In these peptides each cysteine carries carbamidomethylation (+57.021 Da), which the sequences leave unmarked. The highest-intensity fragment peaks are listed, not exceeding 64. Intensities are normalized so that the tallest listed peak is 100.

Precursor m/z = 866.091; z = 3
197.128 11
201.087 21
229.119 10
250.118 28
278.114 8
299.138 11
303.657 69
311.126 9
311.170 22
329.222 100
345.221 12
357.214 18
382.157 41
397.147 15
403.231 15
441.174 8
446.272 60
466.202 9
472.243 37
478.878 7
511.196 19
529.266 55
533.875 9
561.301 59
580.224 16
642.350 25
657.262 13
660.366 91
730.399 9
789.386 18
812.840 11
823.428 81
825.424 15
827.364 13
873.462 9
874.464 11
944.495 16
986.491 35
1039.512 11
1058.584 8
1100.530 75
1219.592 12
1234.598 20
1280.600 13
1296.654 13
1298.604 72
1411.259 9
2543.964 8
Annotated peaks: y_3 345.221 | y_4 446.272 | y_5 561.301 | y_7 823.428 | y_8 986.491 | y_9 1100.530 | y_11 1296.654 | y_22^2+ 1234.598 | b_6 660.366 | b_6-18 642.350 | int. PVN 311.170 | int. HSGD 397.147 | int. NYY 441.174
Top candidate: KFVDGLMIHSGDPVNYYVDTAVR (90%)
Formula: C117H178N30O35S
Share of listed intensity explained: 41%
Backbone bonds with an ion: 9 of 22
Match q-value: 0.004
Protein match: Small ribosomal subunit protein uS3 (RPS3, P23396)
Species: Homo sapiens
Measured neutral mass: 2595.251 Da

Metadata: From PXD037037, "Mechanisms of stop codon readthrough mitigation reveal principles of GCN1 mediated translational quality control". Species in the dataset: Caenorhabditis elegans and Homo sapiens. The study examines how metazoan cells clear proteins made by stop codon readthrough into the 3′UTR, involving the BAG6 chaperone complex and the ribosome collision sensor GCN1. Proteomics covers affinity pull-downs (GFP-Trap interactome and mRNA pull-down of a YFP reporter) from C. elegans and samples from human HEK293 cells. Cleaved with trypsin. Which instrument and fragmentation? Q Exactive HF and HCD.